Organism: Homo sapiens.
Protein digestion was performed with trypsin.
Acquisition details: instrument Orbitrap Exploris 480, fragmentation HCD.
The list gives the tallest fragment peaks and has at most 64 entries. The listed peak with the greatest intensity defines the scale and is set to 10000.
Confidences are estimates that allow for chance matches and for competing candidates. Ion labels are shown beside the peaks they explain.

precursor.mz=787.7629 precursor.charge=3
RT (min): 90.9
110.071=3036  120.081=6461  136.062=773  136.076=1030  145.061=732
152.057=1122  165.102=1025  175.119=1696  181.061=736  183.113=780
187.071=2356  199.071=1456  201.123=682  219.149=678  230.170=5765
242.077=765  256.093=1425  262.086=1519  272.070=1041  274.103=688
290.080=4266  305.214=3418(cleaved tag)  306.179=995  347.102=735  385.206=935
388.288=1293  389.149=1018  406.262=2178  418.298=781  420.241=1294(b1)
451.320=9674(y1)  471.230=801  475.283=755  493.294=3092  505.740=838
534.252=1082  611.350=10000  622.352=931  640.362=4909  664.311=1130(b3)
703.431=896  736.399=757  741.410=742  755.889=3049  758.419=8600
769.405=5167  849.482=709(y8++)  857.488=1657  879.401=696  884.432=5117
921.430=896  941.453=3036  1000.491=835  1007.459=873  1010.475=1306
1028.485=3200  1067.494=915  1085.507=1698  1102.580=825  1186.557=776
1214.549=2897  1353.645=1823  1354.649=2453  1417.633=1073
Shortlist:
  [+304.2071]-DEDEWK[+304.2071]ELEQK[+304.2071] 0.90
PTMs: a TMTpro tag on the N-terminus, a TMTpro tag on K6 and a TMTpro tag on K11; Theoretical neutral mass: 2360.2681 Da; Precursor error: -0.5 ppm; Share of listed intensity explained: 12%; Bond coverage: 3 of 10; Protein match: Protein CDV3 homolog (CDV3, Q9UKY7); Location: 81-91; Stretches of unproven order: E2-D3, E4-Q10
Probable second peptide in the scan: [+304.2071]-TSFEDGSGEC[+57.0215]EVFC[+57.0215]K[+304.2071], charge 3, m/z 787.37; its peaks: b2 493.294, y2 611.350, b3 640.362, y3 758.419, b4 769.405, y4 857.488, b5 884.432, b6 941.453, b7 1028.485, b8 1085.507, b9 1214.549